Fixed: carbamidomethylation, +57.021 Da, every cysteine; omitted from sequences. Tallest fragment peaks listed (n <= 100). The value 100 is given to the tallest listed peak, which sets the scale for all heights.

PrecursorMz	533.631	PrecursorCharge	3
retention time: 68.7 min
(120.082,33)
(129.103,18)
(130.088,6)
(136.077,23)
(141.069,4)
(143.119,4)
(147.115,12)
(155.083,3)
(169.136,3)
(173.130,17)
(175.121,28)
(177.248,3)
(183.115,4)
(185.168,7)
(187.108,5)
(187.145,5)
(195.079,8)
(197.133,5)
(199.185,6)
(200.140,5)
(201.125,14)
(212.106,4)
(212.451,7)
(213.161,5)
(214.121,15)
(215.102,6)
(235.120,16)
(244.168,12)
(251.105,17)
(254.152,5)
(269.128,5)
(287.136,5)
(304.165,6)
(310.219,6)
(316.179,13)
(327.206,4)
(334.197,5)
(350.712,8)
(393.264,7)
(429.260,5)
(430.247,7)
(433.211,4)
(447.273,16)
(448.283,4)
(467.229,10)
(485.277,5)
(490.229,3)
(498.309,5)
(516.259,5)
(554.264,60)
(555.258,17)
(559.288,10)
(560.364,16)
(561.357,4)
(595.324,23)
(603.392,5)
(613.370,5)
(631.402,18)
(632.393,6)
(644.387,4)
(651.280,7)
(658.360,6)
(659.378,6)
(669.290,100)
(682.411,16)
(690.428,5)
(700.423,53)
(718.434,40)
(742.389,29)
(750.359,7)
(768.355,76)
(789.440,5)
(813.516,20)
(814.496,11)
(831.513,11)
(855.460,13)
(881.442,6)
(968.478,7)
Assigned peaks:
m/z 175.12: y_1 +R
m/z 304.17: y_2 +E
m/z 467.23: y_3 +Y
m/z 554.26: y_4 +S
m/z 669.29: y_5 +D
m/z 768.36: y_6 +V
m/z 881.44: y_7 +I
m/z 968.48: y_8 +S
m/z 235.12: b_2 +HP
m/z 334.20: b_3 +V
m/z 447.27: b_4 +I
m/z 560.36: b_5 +L
m/z 631.40: b_6 +A
m/z 718.43: b_7 +S
m/z 831.51: b_8 +I
m/z 287.14: y_2-NH3
m/z 651.28: y_5-H2O
m/z 750.36: y_6-H2O
m/z 316.18: b_3-H2O
m/z 429.26: b_4-H2O
m/z 700.42: b_7-H2O
m/z 350.71: b_7-H2O(2+)
m/z 813.52: b_8-H2O
m/z 173.13: internal SI-CO
m/z 183.12: internal SI-H2O
m/z 185.17: internal VI-CO
m/z 201.13: internal SI
m/z 213.16: internal VI
m/z 251.11: internal SY
m/z 136.08: imm(Y)
Ranking:
1. HPVILASIVDSYER, 0.99
Mods: none; Chemical formula: C72H115N19O22; Monoisotopic mass: 1597.8464 Da; Share of listed intensity explained: 61%; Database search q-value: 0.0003; Specificity: one end was not made by the enzyme

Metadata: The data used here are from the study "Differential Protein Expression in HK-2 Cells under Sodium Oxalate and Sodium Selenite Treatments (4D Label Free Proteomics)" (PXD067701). The sample is from Homo sapiens. The sample: strain: HK-2; material: cells. Proteins were digested with trypsin. The mass spectrometer used was Q Exactive, with HCD as the fragmentation method.